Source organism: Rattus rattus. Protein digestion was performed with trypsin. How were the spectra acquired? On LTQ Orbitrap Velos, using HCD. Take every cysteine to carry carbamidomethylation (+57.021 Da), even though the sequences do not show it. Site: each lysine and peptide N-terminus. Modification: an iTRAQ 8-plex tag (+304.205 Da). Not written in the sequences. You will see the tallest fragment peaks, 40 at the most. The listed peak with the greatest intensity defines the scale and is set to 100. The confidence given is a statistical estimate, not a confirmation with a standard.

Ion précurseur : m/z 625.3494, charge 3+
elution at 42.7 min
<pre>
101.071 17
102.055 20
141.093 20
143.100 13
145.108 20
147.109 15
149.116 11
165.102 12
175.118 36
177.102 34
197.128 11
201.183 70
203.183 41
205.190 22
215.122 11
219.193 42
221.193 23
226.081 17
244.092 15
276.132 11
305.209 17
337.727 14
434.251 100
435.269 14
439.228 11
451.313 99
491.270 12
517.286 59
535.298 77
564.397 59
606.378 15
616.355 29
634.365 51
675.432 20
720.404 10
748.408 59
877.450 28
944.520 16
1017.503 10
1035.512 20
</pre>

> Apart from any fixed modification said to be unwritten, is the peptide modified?
None to report.

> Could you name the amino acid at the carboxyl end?
That is lysine (K).

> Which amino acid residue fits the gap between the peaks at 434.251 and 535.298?
The residue mass of threonine (T) is 101.048, which matches the gap of 101.047.

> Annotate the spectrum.
ion	m/z
y1	451.313
y2	564.397
b1	434.251
b2	535.298
b3	634.365
b4	748.408
b5	877.450
b7	1035.512
y3-NH3	675.432
b2-H2O	517.286
b3-H2O	616.355
b7-H2O	1017.503
a4	720.404
internal NE-H2O	226.081
internal NE	244.092
internal FQ	276.132
Q immonium	101.071
E immonium	102.055
whole tag	305.209

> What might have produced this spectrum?
ETVNETGFQLK
Est. probability: 0.99